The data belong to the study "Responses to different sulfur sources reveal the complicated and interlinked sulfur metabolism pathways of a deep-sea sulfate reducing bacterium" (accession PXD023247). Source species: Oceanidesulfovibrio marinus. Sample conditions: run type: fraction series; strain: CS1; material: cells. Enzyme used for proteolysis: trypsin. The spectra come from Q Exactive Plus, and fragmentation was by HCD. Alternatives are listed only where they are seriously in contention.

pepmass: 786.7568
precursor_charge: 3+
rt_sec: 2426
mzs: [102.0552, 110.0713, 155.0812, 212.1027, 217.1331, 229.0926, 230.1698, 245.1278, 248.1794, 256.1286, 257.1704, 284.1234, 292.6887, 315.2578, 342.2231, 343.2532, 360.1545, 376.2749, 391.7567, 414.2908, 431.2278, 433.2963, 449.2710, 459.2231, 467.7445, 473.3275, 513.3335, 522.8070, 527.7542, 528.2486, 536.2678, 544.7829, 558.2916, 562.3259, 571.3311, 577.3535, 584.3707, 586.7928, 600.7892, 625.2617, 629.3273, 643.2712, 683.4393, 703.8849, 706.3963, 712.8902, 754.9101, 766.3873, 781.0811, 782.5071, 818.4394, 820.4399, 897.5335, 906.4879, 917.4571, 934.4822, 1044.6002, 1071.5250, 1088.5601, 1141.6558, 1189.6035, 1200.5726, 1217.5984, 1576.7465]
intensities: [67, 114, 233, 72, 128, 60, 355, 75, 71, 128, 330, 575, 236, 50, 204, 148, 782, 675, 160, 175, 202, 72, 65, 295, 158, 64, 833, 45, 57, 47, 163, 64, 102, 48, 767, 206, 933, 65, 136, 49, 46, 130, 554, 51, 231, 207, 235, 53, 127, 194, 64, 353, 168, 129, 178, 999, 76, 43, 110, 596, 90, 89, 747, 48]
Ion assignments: 934.4822: b6, 584.3707: y3, 513.3335: y2, 360.1545: int. PFD, 571.3311: y8^2+, 1217.5984: b9, 376.2749: y1, 1141.6558: y8, 284.1234: int. PGE, 683.4393: y4, 230.1698: intact tag, 820.4399: b5, 257.1704: y2^2+, 459.2231: int. PFDV, 292.6887: y3^2+, 155.0812: int. PG, 706.3963: b4, 712.8902: y11^2+, 577.3535: b3, 342.2231: y4^2+, 782.5071: y5, 917.4571: b6-NH3, 414.2908: b2, 897.5335: y6, 391.7567: y5^2+, 343.2532: b1, 643.2712: int. PGEPFD, 906.4879: a6, 217.1331: int. PF-CO, 781.0811: p-NH3^3+, 110.0713: imm H, 1088.5601: b8, 558.2916: int. PFDVV, 1189.6035: a9, 1200.5726: b9-NH3, 1044.6002: y7, 245.1278: int. PF, 212.1027: int. NP, 102.0552: imm E, 449.2710: y6^2+, 229.0926: int. NN, 703.8849: y11-H2O^2+, 315.2578: a1, 1576.7465: b12, 562.3259: y8-H2O^2+, 528.2486: int. PGEPF, 629.3273: int. PFDVVA, 522.8070: y7^2+, 1071.5250: b8-NH3
Leading candidate: [TMT6plex]-LAYENNPGEPFDVVAHK[TMT6plex] (0.99)
Modifications: a TMT 6/10/11-plex tag on the N-terminus and a TMT 6/10/11-plex tag on K17
Calculated mass: 2357.2421 Da
Error: +2.7 ppm
Observed mass: 2357.249 Da
Order not shown by the fragments: P7-G8